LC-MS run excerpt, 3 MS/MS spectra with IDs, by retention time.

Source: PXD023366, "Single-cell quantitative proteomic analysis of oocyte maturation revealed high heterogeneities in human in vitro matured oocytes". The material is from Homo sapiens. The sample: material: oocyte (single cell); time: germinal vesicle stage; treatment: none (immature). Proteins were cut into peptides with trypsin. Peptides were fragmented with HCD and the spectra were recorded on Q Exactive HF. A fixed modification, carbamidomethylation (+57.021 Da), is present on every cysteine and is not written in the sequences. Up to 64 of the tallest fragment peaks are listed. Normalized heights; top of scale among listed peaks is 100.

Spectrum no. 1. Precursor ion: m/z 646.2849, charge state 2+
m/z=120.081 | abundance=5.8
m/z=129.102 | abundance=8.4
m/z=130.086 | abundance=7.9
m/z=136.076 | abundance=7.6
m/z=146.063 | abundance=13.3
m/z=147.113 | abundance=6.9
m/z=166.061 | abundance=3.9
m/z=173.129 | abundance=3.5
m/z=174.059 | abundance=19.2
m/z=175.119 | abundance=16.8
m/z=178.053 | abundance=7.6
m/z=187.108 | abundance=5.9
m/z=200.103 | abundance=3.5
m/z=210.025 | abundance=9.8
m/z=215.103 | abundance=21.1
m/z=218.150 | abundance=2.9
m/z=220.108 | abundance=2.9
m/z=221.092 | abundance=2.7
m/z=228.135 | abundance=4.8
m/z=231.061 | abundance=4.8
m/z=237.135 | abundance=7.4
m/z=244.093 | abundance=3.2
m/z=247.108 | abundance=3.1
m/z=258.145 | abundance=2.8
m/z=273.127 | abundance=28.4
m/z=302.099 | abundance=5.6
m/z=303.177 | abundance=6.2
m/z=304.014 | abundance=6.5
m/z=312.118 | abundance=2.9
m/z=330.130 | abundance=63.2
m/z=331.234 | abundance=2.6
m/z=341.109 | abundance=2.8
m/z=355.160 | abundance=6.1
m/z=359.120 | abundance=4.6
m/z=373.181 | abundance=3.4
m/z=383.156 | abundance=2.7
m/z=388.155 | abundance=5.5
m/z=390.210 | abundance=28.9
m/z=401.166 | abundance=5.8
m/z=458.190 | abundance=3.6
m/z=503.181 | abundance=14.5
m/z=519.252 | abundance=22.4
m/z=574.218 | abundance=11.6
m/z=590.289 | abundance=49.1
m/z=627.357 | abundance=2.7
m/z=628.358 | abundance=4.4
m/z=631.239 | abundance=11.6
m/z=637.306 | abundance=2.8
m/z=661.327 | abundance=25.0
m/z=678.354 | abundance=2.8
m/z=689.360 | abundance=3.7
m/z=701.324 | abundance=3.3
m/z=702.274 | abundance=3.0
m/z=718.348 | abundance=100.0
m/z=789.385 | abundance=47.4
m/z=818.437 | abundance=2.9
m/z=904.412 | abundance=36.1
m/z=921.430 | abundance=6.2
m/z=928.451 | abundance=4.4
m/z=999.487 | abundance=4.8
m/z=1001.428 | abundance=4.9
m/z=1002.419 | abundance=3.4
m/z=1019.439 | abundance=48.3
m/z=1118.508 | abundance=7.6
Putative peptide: [+42.0106]-MVDDAGAAESQR
ID confidence: confident, 99%
Alternatives: n/a
Modifications: acetylation on the N-terminus | Intensity explained: 81% | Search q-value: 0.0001 | Taxon: Homo sapiens | Neutral mass: 1290.555 Da | Stretches of unproven order: none
Ions assigned:
m/z=120.081 | abundance=5.8 | annotation=?
m/z=129.102 | abundance=8.4 | annotation=?
m/z=130.086 | abundance=7.9 | annotation=?
m/z=136.076 | abundance=7.6 | annotation=?
m/z=146.063 | abundance=13.3 | annotation=a(1)
m/z=147.113 | abundance=6.9 | annotation=?
m/z=166.061 | abundance=3.9 | annotation=?
m/z=173.129 | abundance=3.5 | annotation=?
m/z=174.059 | abundance=19.2 | annotation=b(1)
m/z=175.119 | abundance=16.8 | annotation=y(1)
m/z=178.053 | abundance=7.6 | annotation=?
m/z=187.108 | abundance=5.9 | annotation=int. VD-CO
m/z=200.103 | abundance=3.5 | annotation=int. AGA
m/z=210.025 | abundance=9.8 | annotation=?
m/z=215.103 | abundance=21.1 | annotation=int. VD
m/z=218.150 | abundance=2.9 | annotation=?
m/z=220.108 | abundance=2.9 | annotation=?
m/z=221.092 | abundance=2.7 | annotation=?
m/z=228.135 | abundance=4.8 | annotation=?
m/z=231.061 | abundance=4.8 | annotation=int. DD
m/z=237.135 | abundance=7.4 | annotation=?
m/z=244.093 | abundance=3.2 | annotation=int. DAG
m/z=247.108 | abundance=3.1 | annotation=?
m/z=258.145 | abundance=2.8 | annotation=?
m/z=273.127 | abundance=28.4 | annotation=b(2)
m/z=302.099 | abundance=5.6 | annotation=int. DDA
m/z=303.177 | abundance=6.2 | annotation=y(2)
m/z=304.014 | abundance=6.5 | annotation=?
m/z=312.118 | abundance=2.9 | annotation=?
m/z=330.130 | abundance=63.2 | annotation=int. VDD
m/z=331.234 | abundance=2.6 | annotation=?
m/z=341.109 | abundance=2.8 | annotation=?
m/z=355.160 | abundance=6.1 | annotation=?
m/z=359.120 | abundance=4.6 | annotation=int. DDAG
m/z=373.181 | abundance=3.4 | annotation=y(3)-NH3
m/z=383.156 | abundance=2.7 | annotation=?
m/z=388.155 | abundance=5.5 | annotation=b(3)
m/z=390.210 | abundance=28.9 | annotation=y(3)
m/z=401.166 | abundance=5.8 | annotation=int. VDDA
m/z=458.190 | abundance=3.6 | annotation=?
m/z=503.181 | abundance=14.5 | annotation=b(4)
m/z=519.252 | abundance=22.4 | annotation=y(4)
m/z=574.218 | abundance=11.6 | annotation=b(5)
m/z=590.289 | abundance=49.1 | annotation=y(5)
m/z=627.357 | abundance=2.7 | annotation=?
m/z=628.358 | abundance=4.4 | annotation=?
m/z=631.239 | abundance=11.6 | annotation=b(6)
m/z=637.306 | abundance=2.8 | annotation=?
m/z=661.327 | abundance=25.0 | annotation=y(6)
m/z=678.354 | abundance=2.8 | annotation=?
m/z=689.360 | abundance=3.7 | annotation=?
m/z=701.324 | abundance=3.3 | annotation=y(7)-NH3
m/z=702.274 | abundance=3.0 | annotation=b(7)
m/z=718.348 | abundance=100.0 | annotation=y(7)
m/z=789.385 | abundance=47.4 | annotation=y(8)
m/z=818.437 | abundance=2.9 | annotation=?
m/z=904.412 | abundance=36.1 | annotation=y(9)
m/z=921.430 | abundance=6.2 | annotation=?
m/z=928.451 | abundance=4.4 | annotation=?
m/z=999.487 | abundance=4.8 | annotation=?
m/z=1001.428 | abundance=4.9 | annotation=y(10)-H2O
m/z=1002.419 | abundance=3.4 | annotation=y(10)-NH3
m/z=1019.439 | abundance=48.3 | annotation=y(10)
m/z=1118.508 | abundance=7.6 | annotation=y(11)

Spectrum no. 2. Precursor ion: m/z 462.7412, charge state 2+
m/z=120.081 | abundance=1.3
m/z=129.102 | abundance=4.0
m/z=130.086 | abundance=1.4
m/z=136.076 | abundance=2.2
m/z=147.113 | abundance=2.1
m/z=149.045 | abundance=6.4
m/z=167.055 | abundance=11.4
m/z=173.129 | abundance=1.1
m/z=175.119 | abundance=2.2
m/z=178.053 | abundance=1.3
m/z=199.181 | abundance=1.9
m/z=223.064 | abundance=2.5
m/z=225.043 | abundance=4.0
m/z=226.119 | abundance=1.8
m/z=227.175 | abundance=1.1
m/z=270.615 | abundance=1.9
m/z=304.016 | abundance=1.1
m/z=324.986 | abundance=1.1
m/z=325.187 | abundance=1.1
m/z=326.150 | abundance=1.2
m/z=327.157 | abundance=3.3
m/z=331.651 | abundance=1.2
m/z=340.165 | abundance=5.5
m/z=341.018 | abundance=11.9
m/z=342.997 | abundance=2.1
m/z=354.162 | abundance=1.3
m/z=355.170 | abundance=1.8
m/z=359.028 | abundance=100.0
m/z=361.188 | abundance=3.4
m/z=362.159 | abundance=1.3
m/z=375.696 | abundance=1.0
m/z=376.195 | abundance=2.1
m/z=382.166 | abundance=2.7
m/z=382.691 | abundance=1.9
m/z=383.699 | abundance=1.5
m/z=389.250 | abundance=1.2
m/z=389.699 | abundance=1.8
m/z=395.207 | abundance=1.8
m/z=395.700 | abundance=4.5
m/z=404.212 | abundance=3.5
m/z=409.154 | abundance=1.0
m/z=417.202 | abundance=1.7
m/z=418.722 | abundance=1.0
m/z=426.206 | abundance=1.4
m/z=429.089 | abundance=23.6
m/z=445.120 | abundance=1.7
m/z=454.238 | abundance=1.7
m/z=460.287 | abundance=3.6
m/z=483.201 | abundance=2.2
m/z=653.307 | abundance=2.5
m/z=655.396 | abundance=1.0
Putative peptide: QPPCLGPR
ID confidence: probable, 90%
Alternatives: n/a
Modifications: only the fixed ones | Intensity explained: 4% | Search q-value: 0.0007 | Taxon: Homo sapiens | Neutral mass: 923.468 Da | Stretches of unproven order: Q1-P2, P3-C4, L5-G6
Ions assigned:
m/z=120.081 | abundance=1.3 | annotation=?
m/z=129.102 | abundance=4.0 | annotation=?
m/z=130.086 | abundance=1.4 | annotation=?
m/z=136.076 | abundance=2.2 | annotation=?
m/z=147.113 | abundance=2.1 | annotation=?
m/z=149.045 | abundance=6.4 | annotation=?
m/z=167.055 | abundance=11.4 | annotation=?
m/z=173.129 | abundance=1.1 | annotation=?
m/z=175.119 | abundance=2.2 | annotation=y(1)
m/z=178.053 | abundance=1.3 | annotation=?
m/z=199.181 | abundance=1.9 | annotation=?
m/z=223.064 | abundance=2.5 | annotation=?
m/z=225.043 | abundance=4.0 | annotation=?
m/z=226.119 | abundance=1.8 | annotation=b(2)
m/z=227.175 | abundance=1.1 | annotation=?
m/z=270.615 | abundance=1.9 | annotation=?
m/z=304.016 | abundance=1.1 | annotation=?
m/z=324.986 | abundance=1.1 | annotation=?
m/z=325.187 | abundance=1.1 | annotation=?
m/z=326.150 | abundance=1.2 | annotation=?
m/z=327.157 | abundance=3.3 | annotation=?
m/z=331.651 | abundance=1.2 | annotation=?
m/z=340.165 | abundance=5.5 | annotation=?
m/z=341.018 | abundance=11.9 | annotation=?
m/z=342.997 | abundance=2.1 | annotation=?
m/z=354.162 | abundance=1.3 | annotation=?
m/z=355.170 | abundance=1.8 | annotation=?
m/z=359.028 | abundance=100.0 | annotation=?
m/z=361.188 | abundance=3.4 | annotation=?
m/z=362.159 | abundance=1.3 | annotation=?
m/z=375.696 | abundance=1.0 | annotation=?
m/z=376.195 | abundance=2.1 | annotation=?
m/z=382.166 | abundance=2.7 | annotation=?
m/z=382.691 | abundance=1.9 | annotation=?
m/z=383.699 | abundance=1.5 | annotation=?
m/z=389.250 | abundance=1.2 | annotation=?
m/z=389.699 | abundance=1.8 | annotation=?
m/z=395.207 | abundance=1.8 | annotation=?
m/z=395.700 | abundance=4.5 | annotation=?
m/z=404.212 | abundance=3.5 | annotation=?
m/z=409.154 | abundance=1.0 | annotation=?
m/z=417.202 | abundance=1.7 | annotation=?
m/z=418.722 | abundance=1.0 | annotation=?
m/z=426.206 | abundance=1.4 | annotation=?
m/z=429.089 | abundance=23.6 | annotation=?
m/z=445.120 | abundance=1.7 | annotation=?
m/z=454.238 | abundance=1.7 | annotation=?
m/z=460.287 | abundance=3.6 | annotation=?
m/z=483.201 | abundance=2.2 | annotation=b(4)
m/z=653.307 | abundance=2.5 | annotation=b(6)
m/z=655.396 | abundance=1.0 | annotation=?

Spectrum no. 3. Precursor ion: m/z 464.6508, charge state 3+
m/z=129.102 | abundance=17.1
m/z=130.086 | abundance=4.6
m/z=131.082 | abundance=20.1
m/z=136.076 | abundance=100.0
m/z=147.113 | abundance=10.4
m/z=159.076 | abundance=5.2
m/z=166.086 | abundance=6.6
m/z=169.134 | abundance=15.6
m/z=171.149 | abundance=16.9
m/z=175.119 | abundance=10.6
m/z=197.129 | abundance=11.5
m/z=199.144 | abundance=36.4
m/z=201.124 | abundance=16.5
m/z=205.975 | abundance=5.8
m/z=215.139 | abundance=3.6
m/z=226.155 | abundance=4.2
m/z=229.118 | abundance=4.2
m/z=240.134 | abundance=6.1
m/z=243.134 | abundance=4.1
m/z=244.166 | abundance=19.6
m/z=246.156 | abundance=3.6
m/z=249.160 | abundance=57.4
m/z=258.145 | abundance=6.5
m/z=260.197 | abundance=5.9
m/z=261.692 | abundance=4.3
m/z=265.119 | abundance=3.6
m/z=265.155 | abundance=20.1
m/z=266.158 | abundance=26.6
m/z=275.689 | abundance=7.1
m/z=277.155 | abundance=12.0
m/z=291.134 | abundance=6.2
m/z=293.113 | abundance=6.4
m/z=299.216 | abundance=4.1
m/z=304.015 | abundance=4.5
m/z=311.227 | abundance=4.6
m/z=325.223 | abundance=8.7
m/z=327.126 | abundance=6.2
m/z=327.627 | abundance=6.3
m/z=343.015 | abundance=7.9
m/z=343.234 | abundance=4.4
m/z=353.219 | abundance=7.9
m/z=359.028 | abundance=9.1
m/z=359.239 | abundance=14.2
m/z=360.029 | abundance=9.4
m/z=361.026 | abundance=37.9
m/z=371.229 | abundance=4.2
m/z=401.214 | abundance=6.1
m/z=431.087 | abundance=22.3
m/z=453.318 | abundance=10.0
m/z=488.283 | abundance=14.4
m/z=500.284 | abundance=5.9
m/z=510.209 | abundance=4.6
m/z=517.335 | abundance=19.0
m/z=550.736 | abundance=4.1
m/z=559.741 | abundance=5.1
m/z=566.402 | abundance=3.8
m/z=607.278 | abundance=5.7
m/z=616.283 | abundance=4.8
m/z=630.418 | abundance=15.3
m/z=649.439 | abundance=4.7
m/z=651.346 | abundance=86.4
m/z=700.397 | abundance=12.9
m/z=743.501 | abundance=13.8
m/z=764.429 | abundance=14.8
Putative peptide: KKPVPVLLGSLLK
ID confidence: probable, 90%
Alternatives: n/a
Modifications: none | Intensity explained: 14% | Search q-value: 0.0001 | Taxon: Homo sapiens | Neutral mass: 1390.931 Da | Stretches of unproven order: P3-V4, G9-L11
Ions assigned:
m/z=129.102 | abundance=17.1 | annotation=b(2) 2+
m/z=130.086 | abundance=4.6 | annotation=y(1)-NH3
m/z=131.082 | abundance=20.1 | annotation=?
m/z=136.076 | abundance=100.0 | annotation=?
m/z=147.113 | abundance=10.4 | annotation=y(1)
m/z=159.076 | abundance=5.2 | annotation=?
m/z=166.086 | abundance=6.6 | annotation=?
m/z=169.134 | abundance=15.6 | annotation=?
m/z=171.149 | abundance=16.9 | annotation=?
m/z=175.119 | abundance=10.6 | annotation=?
m/z=197.129 | abundance=11.5 | annotation=?
m/z=199.144 | abundance=36.4 | annotation=?
m/z=201.124 | abundance=16.5 | annotation=?
m/z=205.975 | abundance=5.8 | annotation=?
m/z=215.139 | abundance=3.6 | annotation=?
m/z=226.155 | abundance=4.2 | annotation=?
m/z=229.118 | abundance=4.2 | annotation=?
m/z=240.134 | abundance=6.1 | annotation=?
m/z=243.134 | abundance=4.1 | annotation=?
m/z=244.166 | abundance=19.6 | annotation=?
m/z=246.156 | abundance=3.6 | annotation=?
m/z=249.160 | abundance=57.4 | annotation=?
m/z=258.145 | abundance=6.5 | annotation=?
m/z=260.197 | abundance=5.9 | annotation=y(2)
m/z=261.692 | abundance=4.3 | annotation=?
m/z=265.119 | abundance=3.6 | annotation=?
m/z=265.155 | abundance=20.1 | annotation=?
m/z=266.158 | abundance=26.6 | annotation=?
m/z=275.689 | abundance=7.1 | annotation=b(5) 2+
m/z=277.155 | abundance=12.0 | annotation=?
m/z=291.134 | abundance=6.2 | annotation=?
m/z=293.113 | abundance=6.4 | annotation=?
m/z=299.216 | abundance=4.1 | annotation=?
m/z=304.015 | abundance=4.5 | annotation=?
m/z=311.227 | abundance=4.6 | annotation=?
m/z=325.223 | abundance=8.7 | annotation=b(6) 2+
m/z=327.126 | abundance=6.2 | annotation=?
m/z=327.627 | abundance=6.3 | annotation=?
m/z=343.015 | abundance=7.9 | annotation=?
m/z=343.234 | abundance=4.4 | annotation=?
m/z=353.219 | abundance=7.9 | annotation=?
m/z=359.028 | abundance=9.1 | annotation=?
m/z=359.239 | abundance=14.2 | annotation=?
m/z=360.029 | abundance=9.4 | annotation=?
m/z=361.026 | abundance=37.9 | annotation=?
m/z=371.229 | abundance=4.2 | annotation=?
m/z=401.214 | abundance=6.1 | annotation=?
m/z=431.087 | abundance=22.3 | annotation=?
m/z=453.318 | abundance=10.0 | annotation=b(4)
m/z=488.283 | abundance=14.4 | annotation=?
m/z=500.284 | abundance=5.9 | annotation=?
m/z=510.209 | abundance=4.6 | annotation=?
m/z=517.335 | abundance=19.0 | annotation=y(5)
m/z=550.736 | abundance=4.1 | annotation=?
m/z=559.741 | abundance=5.1 | annotation=?
m/z=566.402 | abundance=3.8 | annotation=?
m/z=607.278 | abundance=5.7 | annotation=?
m/z=616.283 | abundance=4.8 | annotation=?
m/z=630.418 | abundance=15.3 | annotation=y(6)
m/z=649.439 | abundance=4.7 | annotation=b(6)
m/z=651.346 | abundance=86.4 | annotation=?
m/z=700.397 | abundance=12.9 | annotation=?
m/z=743.501 | abundance=13.8 | annotation=y(7)
m/z=764.429 | abundance=14.8 | annotation=?
Apparently also in the isolation window: YLYEIAR/2 at m/z 464.25, with y(1) 175.119, y(2) 246.156, b(2) 277.155, y(3) 359.239, y(4) 488.283, y(5) 651.346, y(6) 764.429